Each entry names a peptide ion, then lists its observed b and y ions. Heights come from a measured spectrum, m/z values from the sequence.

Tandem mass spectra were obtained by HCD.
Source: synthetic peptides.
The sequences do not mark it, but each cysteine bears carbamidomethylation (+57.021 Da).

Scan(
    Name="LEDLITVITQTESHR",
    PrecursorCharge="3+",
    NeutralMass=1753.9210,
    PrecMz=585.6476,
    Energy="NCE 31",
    msms=[(175.119,13,"y1"),(243.134,45,"b2"),(312.178,3,"y2"),(358.161,58,"b3"),(379.183,2,"y6(2+)"),(399.210,17,"y3"),(429.707,12,"y7(2+)"),(471.245,14,"b4"),(486.249,15,"y8(2+)"),(528.253,14,"y4"),(535.783,10,"y9(2+)"),(584.329,3,"b5"),(586.307,39,"y10(2+)"),(629.300,35,"y5"),(642.849,25,"y11(2+)"),(685.377,5,"b6"),(699.391,3,"y12(2+)"),(756.904,25,"y13(2+)"),(757.359,38,"y6"),(784.445,3,"b7"),(821.426,13,"y14(2+)"),(858.406,100,"y7"),(971.490,78,"y8"),(1070.559,27,"y9"),(1171.607,46,"y10"),(1284.691,5,"y11")]
)

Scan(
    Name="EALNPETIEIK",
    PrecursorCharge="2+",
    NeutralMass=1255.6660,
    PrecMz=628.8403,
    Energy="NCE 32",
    msms=[(147.113,5,"y1"),(201.087,27,"b2"),(260.197,9,"y2"),(314.171,7,"b3"),(389.239,7,"y3"),(415.237,24,"y7(2+)"),(428.214,3,"b4"),(472.258,3,"y8(2+)"),(502.324,5,"y4"),(603.371,11,"y5"),(732.414,6,"y6"),(829.467,100,"y7"),(943.509,24,"y8"),(1056.594,7,"y9")]
)

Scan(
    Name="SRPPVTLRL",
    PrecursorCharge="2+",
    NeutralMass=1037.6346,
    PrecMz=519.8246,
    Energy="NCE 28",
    msms=[(132.102,2,"y1"),(244.140,66,"b2"),(349.732,2,"y6(2+)"),(398.258,43,"y7(2+)"),(454.277,24,"b8(2+)"),(476.309,2,"y8(2+)"),(537.314,6,"b5"),(638.362,6,"b6"),(698.456,4,"y6"),(751.446,6,"b7"),(795.509,100,"y7")]
)

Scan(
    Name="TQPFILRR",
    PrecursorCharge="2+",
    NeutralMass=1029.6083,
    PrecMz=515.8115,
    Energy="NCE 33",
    msms=[(175.119,59,"y1"),(230.114,37,"b2"),(331.220,4,"y2"),(401.258,100,"y6(2+)"),(444.304,7,"y3"),(465.288,7,"y7(2+)"),(557.388,5,"y4"),(704.457,5,"y5"),(801.509,60,"y6"),(856.504,8,"b7")]
)

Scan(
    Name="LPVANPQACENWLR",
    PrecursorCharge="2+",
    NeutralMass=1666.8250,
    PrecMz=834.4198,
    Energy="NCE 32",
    msms=[(175.119,15,"y1"),(211.144,44,"b2"),(288.203,4,"y2"),(310.213,16,"b3"),(381.250,17,"b4"),(474.282,5,"y3"),(495.293,21,"b5"),(587.277,23,"y9(2+)"),(588.325,7,"y4"),(644.299,2,"y10(2+)"),(717.368,4,"y5"),(777.878,9,"y13(2+)"),(877.398,11,"y6"),(948.436,22,"y7"),(1076.494,8,"y8"),(1173.547,100,"y9"),(1287.590,25,"y10"),(1358.627,31,"y11"),(1457.695,10,"y12"),(1554.748,1,"y13")]
)

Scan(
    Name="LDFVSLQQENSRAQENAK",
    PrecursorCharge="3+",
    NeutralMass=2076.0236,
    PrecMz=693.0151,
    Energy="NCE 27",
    msms=[(229.118,13,"b2"),(332.193,2,"y3"),(376.187,22,"b3"),(475.255,3,"b4"),(509.257,1,"y9(2+)"),(562.287,2,"b5"),(573.779,3,"y10(2+)"),(637.808,9,"y11(2+)"),(701.837,18,"y12(2+)"),(758.379,18,"y13(2+)"),(801.895,100,"y14(2+)"),(851.429,29,"y15(2+)"),(924.964,23,"y16(2+)"),(982.477,13,"y17(2+)")]
)

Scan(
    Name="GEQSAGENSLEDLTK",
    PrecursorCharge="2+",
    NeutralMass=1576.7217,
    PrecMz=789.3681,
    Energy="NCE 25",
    msms=[(147.113,9,"y1"),(187.071,26,"b2"),(248.160,18,"y2"),(315.130,32,"b3"),(361.245,9,"y3"),(402.162,18,"b4"),(473.199,19,"b5"),(476.271,18,"y4"),(530.221,5,"b6"),(553.272,1,"y10(2+)"),(588.791,1,"y11(2+)"),(605.314,14,"y5"),(632.307,1,"y12(2+)"),(659.263,8,"b7"),(696.336,29,"y13(2+)"),(718.398,8,"y6"),(773.306,2,"b8"),(805.430,16,"y7"),(860.338,2,"b9"),(919.473,31,"y8"),(973.422,2,"b10"),(1048.516,13,"y9"),(1102.465,2,"b11"),(1105.537,100,"y10"),(1176.574,37,"y11"),(1217.492,2,"b12"),(1263.606,47,"y12"),(1330.576,2,"b13"),(1391.665,2,"y13"),(1431.623,2,"b14")]
)

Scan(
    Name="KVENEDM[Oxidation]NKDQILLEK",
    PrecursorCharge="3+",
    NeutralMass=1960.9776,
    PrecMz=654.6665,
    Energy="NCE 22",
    msms=[(147.113,35,"y1"),(228.171,17,"b2"),(276.155,27,"y2"),(357.213,14,"b3"),(389.239,20,"y3"),(429.750,1,"y7(2+)"),(471.256,3,"b4"),(493.798,6,"y8(2+)"),(502.324,11,"y4"),(550.819,6,"y9(2+)"),(552.753,10,"b9(2+)"),(600.299,11,"b5"),(610.267,30,"b10(2+)"),(615.408,7,"y5"),(624.337,68,"y10(2+)"),(674.296,10,"b11(2+)"),(681.850,21,"y11(2+)"),(715.326,28,"b6"),(730.838,17,"b12(2+)"),(743.466,10,"y6"),(746.372,6,"y12(2+)"),(787.380,21,"b13(2+)"),(803.393,21,"y13(2+)"),(843.922,17,"b14(2+)"),(858.493,25,"y7"),(862.361,3,"b7"),(867.914,70,"y14(2+)"),(908.443,25,"b15(2+)"),(917.449,100,"y15(2+)"),(976.404,4,"b8"),(1104.499,1,"b9")]
)

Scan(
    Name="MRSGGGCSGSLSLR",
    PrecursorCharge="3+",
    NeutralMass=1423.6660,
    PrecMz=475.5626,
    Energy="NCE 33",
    msms=[(175.119,31,"y1"),(244.663,3,"y4(2+)"),(245.116,2,"b5(2+)"),(273.626,10,"b6(2+)"),(288.149,9,"b2"),(288.203,11,"y2"),(353.642,5,"b7(2+)"),(375.235,100,"y3"),(432.202,7,"b4"),(469.184,2,"b10(2+)"),(488.319,63,"y4"),(489.224,20,"b5"),(546.245,94,"b6"),(575.351,68,"y5"),(632.373,95,"y6"),(647.320,4,"y13(2+)"),(706.276,29,"b7"),(719.405,79,"y7"),(793.308,5,"b8"),(850.329,11,"b9"),(937.361,7,"b10")]
)